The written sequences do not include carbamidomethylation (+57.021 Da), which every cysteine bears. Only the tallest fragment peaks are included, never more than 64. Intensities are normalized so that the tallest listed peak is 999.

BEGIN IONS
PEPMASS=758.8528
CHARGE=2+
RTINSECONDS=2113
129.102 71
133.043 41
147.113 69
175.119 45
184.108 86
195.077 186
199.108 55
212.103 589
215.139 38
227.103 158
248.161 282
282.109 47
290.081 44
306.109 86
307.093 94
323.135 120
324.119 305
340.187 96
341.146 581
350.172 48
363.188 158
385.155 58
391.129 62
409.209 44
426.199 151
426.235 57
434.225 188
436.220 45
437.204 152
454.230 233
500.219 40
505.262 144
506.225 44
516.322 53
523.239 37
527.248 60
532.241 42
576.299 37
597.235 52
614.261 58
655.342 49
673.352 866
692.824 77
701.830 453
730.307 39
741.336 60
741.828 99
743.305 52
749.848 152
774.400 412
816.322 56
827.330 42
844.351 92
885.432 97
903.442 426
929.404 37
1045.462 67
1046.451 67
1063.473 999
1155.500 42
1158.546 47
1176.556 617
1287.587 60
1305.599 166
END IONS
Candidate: NPELCETPAAADTK
Confidence: 99%
Modifications: only the fixed ones | Backbone bonds with an ion: 13 of 13 | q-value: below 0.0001 | Source protein: UBX domain-containing protein 4 (Ubxn4, G3GZQ8) | Residues: 150-163 | Protein's organism: Cricetulus griseus | Precursor neutral mass: 1515.691 Da
Fragment annotation: y10 = 1063.47; y7 = 673.35; y11 = 1176.56; b2 = 212.10; b3 = 341.15; y13++ = 701.83; y9 = 903.44; y8 = 774.40; b3-NH3 = 324.12; y2 = 248.16; b4 = 454.23; y4 = 434.23; b2-NH3 = 195.08; y12 = 1305.60; y3 = 363.19; int(PE) = 227.10; precursor-H2O++ = 749.85; b4-NH3 = 437.20; int(PAAAD) = 426.20; y5 = 505.26; b3-H2O = 323.14; y9-H2O = 885.43; int(PEL) = 340.19; b7 = 844.35; a2 = 184.11; y13-H2O++ = 692.82; y1-H2O = 129.10; y1 = 147.11; y10-NH3 = 1046.45; y10-H2O = 1045.46; int(CET) = 391.13; y12-H2O = 1287.59; int(PAAADT) = 527.25; b5 = 614.26; a4 = 426.24; int(TP) = 199.11; b5-NH3 = 597.24; b6 = 743.31; y7-H2O = 655.34; y11-H2O = 1158.55; b4-H2O = 436.22; int(CE) = 290.08; b7-NH3 = 827.33; y10++ = 532.24; imm(C(cam)) = 133.04; int(PELC) = 500.22; int(PELCET) = 730.31; y10-H2O++ = 523.24; y6 = 576.30

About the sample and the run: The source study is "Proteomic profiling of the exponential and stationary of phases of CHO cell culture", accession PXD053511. The sample was obtained from Cricetulus griseus. Sample details: strain: CHO-K1GS (non-antibody producing); material: cell pellet; medium: CD FortiCHO with 4 mM L-glutamine; treatment: cycloheximide before harvest; dose: 100 µg/ml for 5 min; time: 96 h (exponential phase). The digest was prepared with trypsin. Fragmentation: HCD; instrument: Orbitrap Eclipse.